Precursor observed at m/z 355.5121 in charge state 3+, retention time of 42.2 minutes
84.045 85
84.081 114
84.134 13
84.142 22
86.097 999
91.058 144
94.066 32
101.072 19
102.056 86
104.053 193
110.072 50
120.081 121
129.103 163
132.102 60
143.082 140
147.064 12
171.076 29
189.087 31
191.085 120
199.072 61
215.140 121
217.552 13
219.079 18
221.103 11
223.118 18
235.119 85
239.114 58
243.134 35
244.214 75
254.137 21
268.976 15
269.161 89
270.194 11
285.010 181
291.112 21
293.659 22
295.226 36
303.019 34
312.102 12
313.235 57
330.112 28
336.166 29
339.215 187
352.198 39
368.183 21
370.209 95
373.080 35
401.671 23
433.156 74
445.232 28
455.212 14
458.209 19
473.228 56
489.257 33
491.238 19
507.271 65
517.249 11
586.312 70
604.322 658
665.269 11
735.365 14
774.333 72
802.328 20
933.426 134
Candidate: LESMPHTHI
P(correct): 99%
Other candidates: none in contention
Mods: none
Molecular formula: C46H73N13O14S
Precursor error: +2.3 ppm
Share of listed intensity explained: 63%
Cleavages seen: 7 of 8
Order taken from the database: L1-E2
Peaks accounted for:
| m/z | ion |
|---|---|
| 84.045 | imm E-H2O |
| 86.097 | imm L/I |
| 102.056 | imm E |
| 104.053 | imm M |
| 110.072 | imm H |
| 132.102 | y1 |
| 191.085 | int. SM-CO |
| 215.140 | a2 |
| 219.079 | int. SM |
| 221.103 | int. HT-H2O |
| 235.119 | int. PH |
| 239.114 | int. HT |
| 243.134 | b2 |
| 254.137 | y4^2 |
| 269.161 | y2 |
| 293.659 | y5-H2O^2 |
| 336.166 | int. PHT |
| 352.198 | y3-H2O |
| 368.183 | y6^2 |
| 370.209 | y3 |
| 458.209 | b8-H2O^2 |
| 473.228 | int. PHTH |
| 489.257 | y4-H2O |
| 507.271 | y4 |
| 586.312 | y5-H2O |
| 604.322 | y5 |
| 735.365 | y6 |
| 933.426 | b8 |

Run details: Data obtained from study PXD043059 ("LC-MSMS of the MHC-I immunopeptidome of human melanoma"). Sample species: Homo sapiens. Experimental condition: extract: MHC class I immunoprecipitated peptides. Prep note: protease digestion skipped. Which instrument? orbitrap.